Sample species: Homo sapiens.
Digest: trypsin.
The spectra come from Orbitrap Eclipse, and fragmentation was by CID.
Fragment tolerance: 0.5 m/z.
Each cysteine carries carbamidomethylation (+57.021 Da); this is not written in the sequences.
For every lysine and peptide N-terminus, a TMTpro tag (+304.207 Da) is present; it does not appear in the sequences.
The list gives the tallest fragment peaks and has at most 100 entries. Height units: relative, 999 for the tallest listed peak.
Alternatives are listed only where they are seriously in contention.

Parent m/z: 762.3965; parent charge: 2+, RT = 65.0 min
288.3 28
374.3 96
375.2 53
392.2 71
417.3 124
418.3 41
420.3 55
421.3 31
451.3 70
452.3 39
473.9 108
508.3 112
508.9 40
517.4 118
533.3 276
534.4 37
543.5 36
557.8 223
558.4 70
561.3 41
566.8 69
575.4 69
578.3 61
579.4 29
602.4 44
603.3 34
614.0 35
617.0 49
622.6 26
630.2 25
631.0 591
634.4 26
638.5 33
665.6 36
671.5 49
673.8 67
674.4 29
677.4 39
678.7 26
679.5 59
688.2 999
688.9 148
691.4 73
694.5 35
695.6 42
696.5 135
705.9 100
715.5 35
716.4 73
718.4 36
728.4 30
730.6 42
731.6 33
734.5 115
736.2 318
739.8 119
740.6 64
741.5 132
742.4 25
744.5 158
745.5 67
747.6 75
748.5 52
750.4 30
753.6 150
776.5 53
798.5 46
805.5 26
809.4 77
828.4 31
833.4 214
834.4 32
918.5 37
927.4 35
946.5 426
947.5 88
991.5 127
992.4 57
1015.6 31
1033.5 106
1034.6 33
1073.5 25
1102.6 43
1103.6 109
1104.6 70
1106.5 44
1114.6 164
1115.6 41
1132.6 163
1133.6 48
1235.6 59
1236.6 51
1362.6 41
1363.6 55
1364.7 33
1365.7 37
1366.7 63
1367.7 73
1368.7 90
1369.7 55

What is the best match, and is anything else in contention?
LDYHISVQNM
Certainty: secure, 99%

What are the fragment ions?
688.2 → b_9^2
631.0 → b_8^2
946.5 → b_5
533.3 → b_2
833.4 → b_4
1114.6 → b_7-18
1132.6 → b_7
753.6 → precursor-18^2
696.5 → b_3
991.5 → y_8
517.4 → b_6^2
473.9 → b_5^2
1033.5 → b_6
947.5 → b_5 13C
691.4 → y_6
392.2 → y_3
578.3 → y_5
992.4 → y_8 13C
1133.6 → b_7 13C
1106.5 → y_9
418.3 → b_1
561.3 → y_5-17
1115.6 → b_7-18 13C
534.4 → b_2 13C
918.5 → a_5
1034.6 → b_6 13C
834.4 → b_4 13C
1015.6 → b_6-18
828.4 → y_7
579.4 → y_5 13C
805.5 → a_4

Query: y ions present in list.
y3, y5, y6, y7, y8 and y9.